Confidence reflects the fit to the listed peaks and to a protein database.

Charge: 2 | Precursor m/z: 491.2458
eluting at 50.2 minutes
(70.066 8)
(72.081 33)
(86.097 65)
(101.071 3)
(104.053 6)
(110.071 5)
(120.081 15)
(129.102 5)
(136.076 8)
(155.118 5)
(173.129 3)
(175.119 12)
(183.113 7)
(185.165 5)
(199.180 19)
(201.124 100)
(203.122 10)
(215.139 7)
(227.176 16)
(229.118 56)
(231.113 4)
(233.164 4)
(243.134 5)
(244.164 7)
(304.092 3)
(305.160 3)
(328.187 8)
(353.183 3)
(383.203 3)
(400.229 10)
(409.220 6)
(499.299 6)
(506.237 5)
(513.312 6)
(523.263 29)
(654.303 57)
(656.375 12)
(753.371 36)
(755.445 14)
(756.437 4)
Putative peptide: DLVMNSFR (confidence 0.99)
Mods: none | Molecular formula: C42H68N12O13S | Matched intensity: 70% | Bonds covered: 5 of 7 | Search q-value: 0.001 | Protein match: RNA helicase (SAMN05192540_3408, A0A1H4T9W3) | Measured neutral mass: 980.477 Da | Order taken from the database: D1-L2, S6-F7
Peaks accounted for:
(70.066 8) = n/a
(72.081 33) = immonium V
(86.097 65) = immonium L/I
(101.071 3) = n/a
(104.053 6) = immonium M
(110.071 5) = n/a
(120.081 15) = immonium F
(129.102 5) = n/a
(136.076 8) = n/a
(155.118 5) = n/a
(173.129 3) = n/a
(175.119 12) = y1
(183.113 7) = n/a
(185.165 5) = n/a
(199.180 19) = n/a
(201.124 100) = a2
(203.122 10) = n/a
(215.139 7) = n/a
(227.176 16) = n/a
(229.118 56) = b2
(231.113 4) = n/a
(233.164 4) = n/a
(243.134 5) = n/a
(244.164 7) = n/a
(304.092 3) = n/a
(305.160 3) = y2-NH3
(328.187 8) = b3
(353.183 3) = n/a
(383.203 3) = n/a
(400.229 10) = n/a
(409.220 6) = y3
(499.299 6) = n/a
(506.237 5) = y4-NH3
(513.312 6) = n/a
(523.263 29) = y4
(654.303 57) = y5
(656.375 12) = n/a
(753.371 36) = y6
(755.445 14) = n/a
(756.437 4) = n/a

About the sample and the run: Material from Maribacter sp. MAR_2009_72 was analysed. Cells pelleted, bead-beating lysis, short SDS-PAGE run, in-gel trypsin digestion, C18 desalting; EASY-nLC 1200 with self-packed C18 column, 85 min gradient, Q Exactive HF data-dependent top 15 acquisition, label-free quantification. Sample details: strain: MAR_2009_72 (DSM 29384); material: cells; medium: HaHa_100V with 0.3 g/L casamino acids; treatment: galactose; dose: 2 g/L; time: harvest at OD600 0.25. The protease used was trypsin. The peptide ions were fragmented by HCD; the mass spectrometer was Q Exactive HF.